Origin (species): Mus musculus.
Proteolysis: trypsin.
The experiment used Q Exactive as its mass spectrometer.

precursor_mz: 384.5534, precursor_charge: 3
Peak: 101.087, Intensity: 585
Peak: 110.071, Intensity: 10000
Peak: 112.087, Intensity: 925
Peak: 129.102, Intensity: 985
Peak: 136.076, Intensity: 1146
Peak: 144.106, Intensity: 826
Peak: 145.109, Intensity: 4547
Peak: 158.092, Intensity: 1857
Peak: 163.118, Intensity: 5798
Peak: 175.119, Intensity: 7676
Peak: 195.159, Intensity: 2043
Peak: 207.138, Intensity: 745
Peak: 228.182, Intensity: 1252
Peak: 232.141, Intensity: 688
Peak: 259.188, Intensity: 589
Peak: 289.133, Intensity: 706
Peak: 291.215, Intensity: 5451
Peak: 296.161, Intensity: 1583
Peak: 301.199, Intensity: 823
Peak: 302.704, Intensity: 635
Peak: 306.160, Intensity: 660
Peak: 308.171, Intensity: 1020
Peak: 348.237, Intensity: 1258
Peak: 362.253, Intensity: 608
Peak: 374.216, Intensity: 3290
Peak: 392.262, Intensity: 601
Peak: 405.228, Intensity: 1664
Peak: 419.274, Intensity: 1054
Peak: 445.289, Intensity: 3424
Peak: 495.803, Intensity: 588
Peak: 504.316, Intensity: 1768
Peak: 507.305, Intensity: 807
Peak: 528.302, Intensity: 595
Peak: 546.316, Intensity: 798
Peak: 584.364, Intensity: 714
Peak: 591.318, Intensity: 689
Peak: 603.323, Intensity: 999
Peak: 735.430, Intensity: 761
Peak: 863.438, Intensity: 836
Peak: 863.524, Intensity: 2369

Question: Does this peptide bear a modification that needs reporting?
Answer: Yes. Modification list: an iTRAQ 4-plex tag on the N-terminus and an iTRAQ 4-plex tag on K1.

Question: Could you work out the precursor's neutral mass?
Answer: Using (m/z − 1.00728) × 3, the mass is 1150.638 Da.

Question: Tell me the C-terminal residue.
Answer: Arginine, written R.

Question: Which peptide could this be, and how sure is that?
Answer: (itraq4)-K(itraq4)QSDVMR, very strong

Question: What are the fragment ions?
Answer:
  112.087 immonium R-NH3
  145.109 intact tag
  158.092 y1-NH3
  175.119 y1
  289.133 y2-NH3
  306.160 y2
  374.216 b4++
  405.228 y3

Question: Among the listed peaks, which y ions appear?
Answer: y1, y2 and y3.

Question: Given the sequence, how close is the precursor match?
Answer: Calculated m/z: 384.5530; error: +1.0 ppm.

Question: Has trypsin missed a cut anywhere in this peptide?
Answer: Missed cleavages: 1; C-terminal to K1.